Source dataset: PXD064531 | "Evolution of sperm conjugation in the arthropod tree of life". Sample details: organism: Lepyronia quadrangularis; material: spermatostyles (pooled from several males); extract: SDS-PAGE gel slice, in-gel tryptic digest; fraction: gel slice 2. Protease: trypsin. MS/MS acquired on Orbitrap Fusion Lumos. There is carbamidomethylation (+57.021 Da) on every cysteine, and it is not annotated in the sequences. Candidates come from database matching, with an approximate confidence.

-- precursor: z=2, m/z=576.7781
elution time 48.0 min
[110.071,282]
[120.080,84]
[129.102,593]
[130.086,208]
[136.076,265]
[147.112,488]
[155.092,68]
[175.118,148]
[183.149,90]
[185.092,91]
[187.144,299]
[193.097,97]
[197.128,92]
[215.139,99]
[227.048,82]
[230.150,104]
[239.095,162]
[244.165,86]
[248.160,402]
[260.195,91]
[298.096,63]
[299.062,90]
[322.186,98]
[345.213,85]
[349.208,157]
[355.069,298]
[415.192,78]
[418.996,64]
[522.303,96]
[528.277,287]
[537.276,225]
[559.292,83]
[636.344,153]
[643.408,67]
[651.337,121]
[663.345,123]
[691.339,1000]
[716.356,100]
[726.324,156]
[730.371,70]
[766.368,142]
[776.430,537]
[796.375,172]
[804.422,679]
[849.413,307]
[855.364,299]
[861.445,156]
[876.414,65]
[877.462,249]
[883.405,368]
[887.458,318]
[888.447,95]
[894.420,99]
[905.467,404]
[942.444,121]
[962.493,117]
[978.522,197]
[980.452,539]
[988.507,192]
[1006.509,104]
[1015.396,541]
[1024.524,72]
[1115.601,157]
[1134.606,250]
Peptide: ATPSCVAFSGR [90%]
Formula: C48H77N15O16S | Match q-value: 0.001 | Order not fixed by the main ion series: A1-T2, A7-G10
Peak annotations: 120.080: Imm-F, 175.118: y1, 537.276: y5, 636.344: y6, 796.375: y7, 883.405: y8, 980.452: y9